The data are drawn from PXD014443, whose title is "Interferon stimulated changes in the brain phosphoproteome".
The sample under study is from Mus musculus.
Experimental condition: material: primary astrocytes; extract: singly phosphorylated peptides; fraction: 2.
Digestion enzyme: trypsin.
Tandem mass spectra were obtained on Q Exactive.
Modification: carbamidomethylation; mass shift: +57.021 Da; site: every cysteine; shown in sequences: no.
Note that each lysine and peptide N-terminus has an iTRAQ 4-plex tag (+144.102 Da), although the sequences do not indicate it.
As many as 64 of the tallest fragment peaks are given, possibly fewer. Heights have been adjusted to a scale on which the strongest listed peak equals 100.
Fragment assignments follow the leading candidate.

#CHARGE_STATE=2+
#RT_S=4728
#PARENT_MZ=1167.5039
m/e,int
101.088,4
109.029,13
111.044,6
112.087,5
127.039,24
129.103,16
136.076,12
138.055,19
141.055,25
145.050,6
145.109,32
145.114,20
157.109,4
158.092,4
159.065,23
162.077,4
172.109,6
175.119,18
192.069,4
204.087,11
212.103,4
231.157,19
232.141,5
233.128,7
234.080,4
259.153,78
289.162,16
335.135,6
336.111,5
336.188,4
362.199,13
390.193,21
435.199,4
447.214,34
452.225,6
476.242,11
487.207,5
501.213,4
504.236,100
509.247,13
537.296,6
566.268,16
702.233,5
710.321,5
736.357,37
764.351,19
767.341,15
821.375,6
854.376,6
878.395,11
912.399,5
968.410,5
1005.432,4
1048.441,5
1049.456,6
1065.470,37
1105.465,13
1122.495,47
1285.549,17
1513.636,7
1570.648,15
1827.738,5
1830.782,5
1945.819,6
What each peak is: {"112.087": "imm R-NH3", "136.076": "imm Y", "145.109": "whole tag", "157.109": "y(1)-H2O", "158.092": "y(1)-NH3", "175.119": "y(1)", "212.103": "int. GGP", "231.157": "a(1)", "232.141": "y(2)", "259.153": "b(1)", "289.162": "y(3)", "335.135": "int. GNY", "362.199": "a(2)", "390.193": "b(2)", "435.199": "y(4)-NH3", "447.214": "b(3)", "452.225": "y(4)", "476.242": "a(4)", "487.207": "b(4)-NH3", "504.236": "b(4)", "509.247": "y(5)", "566.268": "y(6)", "710.321": "y(8)", "736.357": "a(6)", "764.351": "b(6)", "767.341": "y(9)", "821.375": "b(7)", "854.376": "y(10)", "878.395": "b(8)", "968.410": "y(12)", "1048.441": "y(13)-NH3", "1049.456": "b(10)", "1065.470": "y(13)", "1105.465": "y(14)-NH3", "1122.495": "y(14)", "1285.549": "y(15)", "1513.636": "y(18)", "1830.782": "y(21)"}
Match: NMGGPYGGGNYGPGGSGGSGGYGGR
Match probability: 0.99
Chemical formula: C94[13C]3H140N31[15N]O34S
Calculated monoisotopic mass: 2333.0001 Da
Bonds covered: 20 of 24
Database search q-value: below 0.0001
From protein: Heterogeneous nuclear ribonucleoproteins A2/B1 (Hnrnpa2b1, O88569)